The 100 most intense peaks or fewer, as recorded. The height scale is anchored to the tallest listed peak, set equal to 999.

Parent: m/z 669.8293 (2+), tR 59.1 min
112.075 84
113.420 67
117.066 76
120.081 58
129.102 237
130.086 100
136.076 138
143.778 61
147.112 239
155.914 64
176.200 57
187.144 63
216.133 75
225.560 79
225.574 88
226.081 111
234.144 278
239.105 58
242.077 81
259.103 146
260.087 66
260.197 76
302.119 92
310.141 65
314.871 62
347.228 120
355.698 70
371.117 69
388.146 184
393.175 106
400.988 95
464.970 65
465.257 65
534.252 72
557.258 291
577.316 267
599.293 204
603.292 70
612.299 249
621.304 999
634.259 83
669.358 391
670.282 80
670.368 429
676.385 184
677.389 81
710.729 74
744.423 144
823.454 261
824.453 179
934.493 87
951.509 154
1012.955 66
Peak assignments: 117.066 [a2], 120.081 [imm(F)], 129.102 [y1-H2O], 130.086 [y1-NH3], 147.112 [y1], 216.133 [y2-H2O], 234.144 [y2], 242.077 [b3-NH3], 259.103 [b3], 347.228 [y3], 371.117 [b4-NH3], 388.146 [b4], 577.316 [y5], 676.385 [y6], 677.389 [y6 isotope], 823.454 [y7], 824.453 [y7 isotope], 934.493 [y8-NH3], 951.509 [y8]
Rank 1: SGNEQFVTELSK
Match confidence: 0.99
Mods: none; Chemical formula: C57H91N15O22; Precursor mass error: -1.7 ppm; Order not fixed by the main ion series: S1-N3, T8-E9

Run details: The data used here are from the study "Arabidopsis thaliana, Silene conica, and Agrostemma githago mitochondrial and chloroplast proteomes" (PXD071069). The sample: organism: Arabidopsis thaliana; strain: Col-0; material: purified chloroplasts from rosette leaves; time: about 9 weeks after sowing; medium: potting mix, short day (10 h light); extract: PreOmics iST lysis, S-trap tryptic digest. Protein cleavage by trypsin. Measured on Q Exactive HF (HCD).